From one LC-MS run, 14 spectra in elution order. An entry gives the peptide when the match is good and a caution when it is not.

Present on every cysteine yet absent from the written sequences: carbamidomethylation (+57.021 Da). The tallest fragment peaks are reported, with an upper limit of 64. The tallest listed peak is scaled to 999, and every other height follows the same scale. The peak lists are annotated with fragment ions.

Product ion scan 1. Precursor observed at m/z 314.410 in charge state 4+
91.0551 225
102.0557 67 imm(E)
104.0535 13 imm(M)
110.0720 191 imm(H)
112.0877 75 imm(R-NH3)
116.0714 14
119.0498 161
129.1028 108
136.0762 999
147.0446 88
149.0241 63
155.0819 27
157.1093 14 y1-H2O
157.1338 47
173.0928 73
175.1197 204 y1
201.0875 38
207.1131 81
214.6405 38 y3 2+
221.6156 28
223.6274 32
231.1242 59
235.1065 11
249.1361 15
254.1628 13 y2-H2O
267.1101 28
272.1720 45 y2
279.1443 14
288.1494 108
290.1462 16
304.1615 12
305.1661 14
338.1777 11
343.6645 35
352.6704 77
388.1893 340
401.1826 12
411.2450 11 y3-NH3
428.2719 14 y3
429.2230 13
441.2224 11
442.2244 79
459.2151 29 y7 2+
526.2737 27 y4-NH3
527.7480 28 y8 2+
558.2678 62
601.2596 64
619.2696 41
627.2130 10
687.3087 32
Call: AKHENMDRPR at M+1
Assignment confidence: very likely
Modified residues: none; Monoisotopic mass: 1252.6095 Da; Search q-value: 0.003; Protein: Sorbin and SH3 domain-containing protein 2 (Sorbs2, Q3UTJ2); Stretches of unproven order: A1-K2, E4-D7

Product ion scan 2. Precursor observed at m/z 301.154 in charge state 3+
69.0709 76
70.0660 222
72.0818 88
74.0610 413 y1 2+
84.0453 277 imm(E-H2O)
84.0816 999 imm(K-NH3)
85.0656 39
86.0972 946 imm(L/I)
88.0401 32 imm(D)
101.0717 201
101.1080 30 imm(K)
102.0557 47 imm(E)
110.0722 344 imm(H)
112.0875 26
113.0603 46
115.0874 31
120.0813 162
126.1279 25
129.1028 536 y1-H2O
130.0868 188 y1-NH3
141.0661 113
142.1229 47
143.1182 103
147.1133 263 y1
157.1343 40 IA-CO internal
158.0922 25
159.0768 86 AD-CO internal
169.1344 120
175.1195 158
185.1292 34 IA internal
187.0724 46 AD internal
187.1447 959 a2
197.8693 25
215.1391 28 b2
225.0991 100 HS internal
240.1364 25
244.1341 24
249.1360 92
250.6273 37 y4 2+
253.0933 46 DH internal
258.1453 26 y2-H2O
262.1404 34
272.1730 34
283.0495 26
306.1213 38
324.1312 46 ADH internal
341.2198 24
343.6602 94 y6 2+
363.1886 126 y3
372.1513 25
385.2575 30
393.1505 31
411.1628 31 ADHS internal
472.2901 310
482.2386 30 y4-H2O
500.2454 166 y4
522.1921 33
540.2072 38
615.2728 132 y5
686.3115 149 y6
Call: TIADHSEK at M+1
Assignment confidence: near certain
Modified residues: none; Monoisotopic mass: 899.4349 Da; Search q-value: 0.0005; Protein: Rho GTPase-activating protein 23 (Arhgap23, Q69ZH9); Stretches of unproven order: T1-I2, S6-E7

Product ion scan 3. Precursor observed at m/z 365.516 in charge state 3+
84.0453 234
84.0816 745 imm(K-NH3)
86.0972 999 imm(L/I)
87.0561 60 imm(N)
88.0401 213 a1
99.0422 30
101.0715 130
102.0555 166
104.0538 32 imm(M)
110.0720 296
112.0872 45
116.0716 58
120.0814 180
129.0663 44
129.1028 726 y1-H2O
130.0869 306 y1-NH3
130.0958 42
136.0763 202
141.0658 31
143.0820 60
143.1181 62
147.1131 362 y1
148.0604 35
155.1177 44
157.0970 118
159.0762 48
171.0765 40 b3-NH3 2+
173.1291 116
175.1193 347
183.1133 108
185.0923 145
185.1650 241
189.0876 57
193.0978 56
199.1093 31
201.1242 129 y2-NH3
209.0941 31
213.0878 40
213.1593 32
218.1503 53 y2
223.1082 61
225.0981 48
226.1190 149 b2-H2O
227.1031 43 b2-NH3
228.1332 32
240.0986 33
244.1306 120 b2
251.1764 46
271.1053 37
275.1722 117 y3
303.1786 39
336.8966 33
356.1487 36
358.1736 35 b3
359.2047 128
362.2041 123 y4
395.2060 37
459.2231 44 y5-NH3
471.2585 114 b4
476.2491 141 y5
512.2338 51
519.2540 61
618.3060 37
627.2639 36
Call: DKNLM[+15.9949]NSGAK at M+1
Assignment confidence: near certain
Modified residues: oxidation on M5; Monoisotopic mass: 1092.5234 Da; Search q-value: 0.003; Protein: Unconventional myosin-Va (Myo5a, Q99104); Stretches of unproven order: D1-K2

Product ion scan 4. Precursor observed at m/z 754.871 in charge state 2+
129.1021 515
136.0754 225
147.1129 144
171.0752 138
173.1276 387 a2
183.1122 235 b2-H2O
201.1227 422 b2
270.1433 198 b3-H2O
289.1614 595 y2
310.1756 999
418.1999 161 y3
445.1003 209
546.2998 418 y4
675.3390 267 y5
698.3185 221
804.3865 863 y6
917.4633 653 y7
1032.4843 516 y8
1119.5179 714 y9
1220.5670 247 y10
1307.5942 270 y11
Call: LSSTSDIEEKENR at M+1
Assignment confidence: very likely
Modified residues: none; Monoisotopic mass: 1506.7162 Da; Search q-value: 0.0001; Protein: Protein phosphatase 1 regulatory subunit 12B (Ppp1r12b, Q8BG95); Stretches of unproven order: L1-S2, N12-R13

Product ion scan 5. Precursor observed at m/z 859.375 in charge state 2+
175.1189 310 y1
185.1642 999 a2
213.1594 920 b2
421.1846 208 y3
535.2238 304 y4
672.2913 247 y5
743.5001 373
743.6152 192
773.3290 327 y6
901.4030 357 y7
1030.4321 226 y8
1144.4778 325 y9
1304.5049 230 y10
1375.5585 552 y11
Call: LVEACNEQTHNMDR at M+1
Assignment confidence: near certain
Modified residues: only the fixed ones; Monoisotopic mass: 1715.7356 Da; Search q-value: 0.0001; Protein: Myotubularin-related protein 9 (Mtmr9, Q9Z2D0); Stretches of unproven order: L1-V2, M12-D13

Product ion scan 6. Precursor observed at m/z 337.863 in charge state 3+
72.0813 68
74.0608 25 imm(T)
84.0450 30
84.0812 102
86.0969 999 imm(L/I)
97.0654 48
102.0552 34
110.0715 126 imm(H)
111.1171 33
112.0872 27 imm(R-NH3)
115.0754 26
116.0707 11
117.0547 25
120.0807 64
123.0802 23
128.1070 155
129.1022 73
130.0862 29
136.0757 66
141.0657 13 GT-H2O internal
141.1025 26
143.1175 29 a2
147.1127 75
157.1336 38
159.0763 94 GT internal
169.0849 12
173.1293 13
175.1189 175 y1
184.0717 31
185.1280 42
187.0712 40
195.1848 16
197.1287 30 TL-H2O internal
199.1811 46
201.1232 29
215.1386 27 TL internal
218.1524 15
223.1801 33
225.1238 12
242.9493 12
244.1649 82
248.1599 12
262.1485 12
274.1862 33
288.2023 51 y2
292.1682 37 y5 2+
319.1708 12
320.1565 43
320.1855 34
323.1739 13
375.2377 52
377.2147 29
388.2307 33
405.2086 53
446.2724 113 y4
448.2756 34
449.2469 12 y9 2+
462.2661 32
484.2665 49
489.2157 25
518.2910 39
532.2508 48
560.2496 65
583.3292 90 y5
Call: LGSGLHGTLR at M+1
Assignment confidence: near certain
Modified residues: none; Monoisotopic mass: 1009.5669 Da; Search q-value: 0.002; Protein: HECT domain E3 ubiquitin protein ligase 4 (Hectd4, E9Q2E4); Stretches of unproven order: G2-L5, G7-T8

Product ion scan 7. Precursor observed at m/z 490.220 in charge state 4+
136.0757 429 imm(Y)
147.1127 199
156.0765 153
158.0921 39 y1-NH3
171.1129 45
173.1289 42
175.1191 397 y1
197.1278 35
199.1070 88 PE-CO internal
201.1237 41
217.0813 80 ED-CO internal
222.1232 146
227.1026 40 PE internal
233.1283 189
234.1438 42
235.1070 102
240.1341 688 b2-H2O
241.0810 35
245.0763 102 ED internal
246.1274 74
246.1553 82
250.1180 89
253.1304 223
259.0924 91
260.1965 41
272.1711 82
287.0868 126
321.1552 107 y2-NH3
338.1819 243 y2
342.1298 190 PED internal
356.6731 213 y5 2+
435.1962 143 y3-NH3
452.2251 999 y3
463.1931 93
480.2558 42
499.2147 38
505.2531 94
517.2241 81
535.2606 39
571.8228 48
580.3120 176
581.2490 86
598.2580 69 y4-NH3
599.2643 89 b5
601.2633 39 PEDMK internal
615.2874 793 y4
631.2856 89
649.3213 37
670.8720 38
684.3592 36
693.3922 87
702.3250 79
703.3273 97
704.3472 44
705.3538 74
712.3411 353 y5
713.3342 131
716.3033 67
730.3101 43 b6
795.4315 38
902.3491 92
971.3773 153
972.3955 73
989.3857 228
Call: EKPEDMKEN[+0.9840]GSPYNYR
Assignment confidence: very likely
Modified residues: deamidation on N9; Monoisotopic mass: 1956.8524 Da; Protein: Signal-induced proliferation-associated 1-like protein 1 (Sipa1l1, Q8C0T5); Stretches of unproven order: E1-D5, K7-S11

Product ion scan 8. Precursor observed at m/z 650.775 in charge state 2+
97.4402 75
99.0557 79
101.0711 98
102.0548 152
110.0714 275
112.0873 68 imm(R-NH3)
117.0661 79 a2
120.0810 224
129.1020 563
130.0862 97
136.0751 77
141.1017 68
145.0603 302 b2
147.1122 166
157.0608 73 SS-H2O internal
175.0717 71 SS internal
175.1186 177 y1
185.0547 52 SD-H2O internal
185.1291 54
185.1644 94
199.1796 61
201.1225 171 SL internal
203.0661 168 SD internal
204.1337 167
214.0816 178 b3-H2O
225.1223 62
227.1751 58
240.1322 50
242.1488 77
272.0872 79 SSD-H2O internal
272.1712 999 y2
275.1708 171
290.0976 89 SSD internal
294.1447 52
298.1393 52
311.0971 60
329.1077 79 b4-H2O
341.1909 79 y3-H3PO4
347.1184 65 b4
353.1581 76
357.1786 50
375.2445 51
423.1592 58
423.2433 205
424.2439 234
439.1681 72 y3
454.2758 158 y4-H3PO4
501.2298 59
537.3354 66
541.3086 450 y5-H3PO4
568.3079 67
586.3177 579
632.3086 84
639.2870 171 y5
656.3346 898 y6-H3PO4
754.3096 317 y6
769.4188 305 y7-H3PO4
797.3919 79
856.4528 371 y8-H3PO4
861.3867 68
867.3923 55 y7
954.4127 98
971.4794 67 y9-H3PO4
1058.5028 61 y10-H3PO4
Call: GSSDSLDSLS[+79.9663]PR
Assignment confidence: near certain
Modified residues: phosphorylation on S10; Monoisotopic mass: 1299.5344 Da; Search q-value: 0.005; Protein: Neurabin-1 (Ppp1r9a, H3BJD6); Stretches of unproven order: G1-S2, S3-D4, S8-L9

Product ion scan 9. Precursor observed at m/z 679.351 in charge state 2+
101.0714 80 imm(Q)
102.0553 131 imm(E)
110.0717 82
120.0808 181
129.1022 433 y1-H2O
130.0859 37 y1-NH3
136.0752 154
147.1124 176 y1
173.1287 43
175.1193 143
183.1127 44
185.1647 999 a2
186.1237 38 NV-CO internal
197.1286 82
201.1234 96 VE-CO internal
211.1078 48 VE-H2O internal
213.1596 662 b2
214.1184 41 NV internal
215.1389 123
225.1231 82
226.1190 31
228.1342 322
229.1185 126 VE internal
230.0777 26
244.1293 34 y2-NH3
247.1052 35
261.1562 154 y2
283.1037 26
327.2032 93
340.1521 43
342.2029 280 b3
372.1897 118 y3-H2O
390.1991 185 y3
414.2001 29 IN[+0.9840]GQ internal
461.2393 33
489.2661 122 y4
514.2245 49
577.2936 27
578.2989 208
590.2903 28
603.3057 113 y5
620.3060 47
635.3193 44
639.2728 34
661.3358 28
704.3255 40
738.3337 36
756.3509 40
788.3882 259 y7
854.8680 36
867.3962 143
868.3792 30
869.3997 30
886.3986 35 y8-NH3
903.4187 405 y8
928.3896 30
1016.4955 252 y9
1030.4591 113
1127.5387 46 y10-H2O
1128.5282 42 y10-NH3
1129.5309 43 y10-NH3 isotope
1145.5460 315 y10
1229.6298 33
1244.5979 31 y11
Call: LVEIN[+0.9840]GQNVENK
Assignment confidence: near certain
Modified residues: deamidation on N5; Monoisotopic mass: 1356.6885 Da; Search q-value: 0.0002; Protein: Unconventional myosin-XVIIIa (Myo18a, Q9JMH9); Stretches of unproven order: G6-Q7

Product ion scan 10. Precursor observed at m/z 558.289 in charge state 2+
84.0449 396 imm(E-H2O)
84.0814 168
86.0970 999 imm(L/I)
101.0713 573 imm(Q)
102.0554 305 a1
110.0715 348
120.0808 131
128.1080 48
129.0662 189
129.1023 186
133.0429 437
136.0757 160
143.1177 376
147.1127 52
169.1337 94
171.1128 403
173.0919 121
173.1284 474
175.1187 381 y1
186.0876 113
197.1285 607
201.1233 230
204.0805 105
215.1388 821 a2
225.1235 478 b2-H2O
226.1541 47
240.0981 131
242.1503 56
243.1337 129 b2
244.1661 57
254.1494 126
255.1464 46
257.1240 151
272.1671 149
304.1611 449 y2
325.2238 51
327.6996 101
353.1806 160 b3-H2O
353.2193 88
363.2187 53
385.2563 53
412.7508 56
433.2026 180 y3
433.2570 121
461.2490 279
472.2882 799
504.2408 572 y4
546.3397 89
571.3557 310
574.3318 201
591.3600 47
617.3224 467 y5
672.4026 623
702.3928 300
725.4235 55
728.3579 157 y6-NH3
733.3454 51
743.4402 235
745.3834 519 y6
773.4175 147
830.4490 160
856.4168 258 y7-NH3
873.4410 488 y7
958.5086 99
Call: [+42.0106]-SLQQLAEER
Assignment confidence: very likely
Modified residues: acetylation on the N-terminus; Monoisotopic mass: 1114.5619 Da; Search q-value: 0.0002; Protein: Spectrin alpha chain, non-erythrocytic 1 (Sptan1, P16546); Stretches of unproven order: S1-L2

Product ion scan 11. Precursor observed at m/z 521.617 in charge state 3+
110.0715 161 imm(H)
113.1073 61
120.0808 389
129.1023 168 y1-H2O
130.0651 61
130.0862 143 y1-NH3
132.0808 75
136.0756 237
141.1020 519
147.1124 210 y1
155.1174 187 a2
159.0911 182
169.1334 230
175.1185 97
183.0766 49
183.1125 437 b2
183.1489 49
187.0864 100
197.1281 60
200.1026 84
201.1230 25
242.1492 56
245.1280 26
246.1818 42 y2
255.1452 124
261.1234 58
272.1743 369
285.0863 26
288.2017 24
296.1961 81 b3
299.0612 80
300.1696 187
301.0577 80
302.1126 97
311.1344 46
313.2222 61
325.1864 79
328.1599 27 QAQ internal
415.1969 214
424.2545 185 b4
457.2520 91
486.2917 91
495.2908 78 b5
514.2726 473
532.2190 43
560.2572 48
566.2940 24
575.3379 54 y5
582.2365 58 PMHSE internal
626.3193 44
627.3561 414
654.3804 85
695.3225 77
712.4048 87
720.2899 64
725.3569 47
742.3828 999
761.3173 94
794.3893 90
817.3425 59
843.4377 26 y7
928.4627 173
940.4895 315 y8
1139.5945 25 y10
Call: [+26.0157]-VGLQAQPMHSELVK
Assignment confidence: very likely
Modified residues: an acetaldehyde adduct on the N-terminus; Monoisotopic mass: 1561.8286 Da; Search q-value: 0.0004; Protein: Ankyrin-2 (Ank2, Q8C8R3); Stretches of unproven order: V1-G2, M8-H9, S10-L12

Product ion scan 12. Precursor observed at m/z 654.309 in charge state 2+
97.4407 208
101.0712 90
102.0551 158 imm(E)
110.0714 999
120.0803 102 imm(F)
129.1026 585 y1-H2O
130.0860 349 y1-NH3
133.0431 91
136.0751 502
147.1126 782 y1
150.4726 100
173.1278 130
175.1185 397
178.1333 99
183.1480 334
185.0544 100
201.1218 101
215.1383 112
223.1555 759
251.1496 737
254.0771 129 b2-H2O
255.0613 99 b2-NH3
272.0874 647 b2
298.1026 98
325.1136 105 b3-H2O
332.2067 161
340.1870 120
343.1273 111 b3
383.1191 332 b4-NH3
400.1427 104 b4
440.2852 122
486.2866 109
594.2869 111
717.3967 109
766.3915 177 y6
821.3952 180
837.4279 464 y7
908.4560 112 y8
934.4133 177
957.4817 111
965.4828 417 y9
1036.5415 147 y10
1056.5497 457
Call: [+42.0106]-DNAGAATEEFIK
Assignment confidence: toss-up

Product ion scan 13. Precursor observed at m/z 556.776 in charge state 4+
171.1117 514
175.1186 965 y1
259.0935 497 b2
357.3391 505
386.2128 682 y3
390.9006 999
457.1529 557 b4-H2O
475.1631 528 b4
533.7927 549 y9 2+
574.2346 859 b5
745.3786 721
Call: [+42.0106]-SESEVEEAAAIIAQRPDNPR
Assignment confidence: toss-up

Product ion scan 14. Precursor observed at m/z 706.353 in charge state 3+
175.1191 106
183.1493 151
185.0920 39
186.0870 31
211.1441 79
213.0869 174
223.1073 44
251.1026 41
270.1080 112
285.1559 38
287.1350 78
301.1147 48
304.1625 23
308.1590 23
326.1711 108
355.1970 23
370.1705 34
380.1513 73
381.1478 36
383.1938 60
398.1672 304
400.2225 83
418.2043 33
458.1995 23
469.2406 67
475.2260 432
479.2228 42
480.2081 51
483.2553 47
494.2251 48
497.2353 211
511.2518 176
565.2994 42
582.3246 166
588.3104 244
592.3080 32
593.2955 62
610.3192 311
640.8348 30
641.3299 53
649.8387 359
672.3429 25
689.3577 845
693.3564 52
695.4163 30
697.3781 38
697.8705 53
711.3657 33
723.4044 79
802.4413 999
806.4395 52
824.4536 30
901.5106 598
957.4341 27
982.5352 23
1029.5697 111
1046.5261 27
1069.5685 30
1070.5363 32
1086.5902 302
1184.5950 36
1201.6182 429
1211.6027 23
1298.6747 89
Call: no peptide assigned

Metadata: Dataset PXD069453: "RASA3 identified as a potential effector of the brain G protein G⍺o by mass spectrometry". The sample under study is from Mus musculus. Sample conditions: material: whole brain lysate immunoprecipitate; treatment: control IgG IP; extract: gel plug in-gel tryptic digest. Cleaved with trypsin. The data come from Q Exactive Plus.